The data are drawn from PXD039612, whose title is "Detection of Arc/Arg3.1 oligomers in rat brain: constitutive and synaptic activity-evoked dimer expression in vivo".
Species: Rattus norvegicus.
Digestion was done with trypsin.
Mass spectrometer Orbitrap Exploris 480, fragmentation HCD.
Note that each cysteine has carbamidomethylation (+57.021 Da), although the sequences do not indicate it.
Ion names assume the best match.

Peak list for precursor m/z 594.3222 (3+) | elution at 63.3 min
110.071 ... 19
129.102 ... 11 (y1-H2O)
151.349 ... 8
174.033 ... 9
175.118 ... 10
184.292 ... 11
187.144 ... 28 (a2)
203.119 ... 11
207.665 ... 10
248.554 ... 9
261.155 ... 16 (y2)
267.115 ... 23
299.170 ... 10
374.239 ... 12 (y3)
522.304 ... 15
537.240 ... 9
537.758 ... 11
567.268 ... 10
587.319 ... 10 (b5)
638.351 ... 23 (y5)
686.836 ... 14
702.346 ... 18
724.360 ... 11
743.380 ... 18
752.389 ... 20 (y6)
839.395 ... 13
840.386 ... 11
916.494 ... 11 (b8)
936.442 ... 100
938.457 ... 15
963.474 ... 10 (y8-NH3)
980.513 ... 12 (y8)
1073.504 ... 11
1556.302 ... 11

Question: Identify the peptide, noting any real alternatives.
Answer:
1. TIKPM[Oxidation]LTDLNTYLNK (prob. 99%)
Likely co-fragmented peptide: M[Oxidation]FLGIQHPDSDISFR, charge 3, m/z 593.62; its peaks: 175.118 y1; 522.304 y4; 724.360 y6; 936.442 y8; 1073.504 y9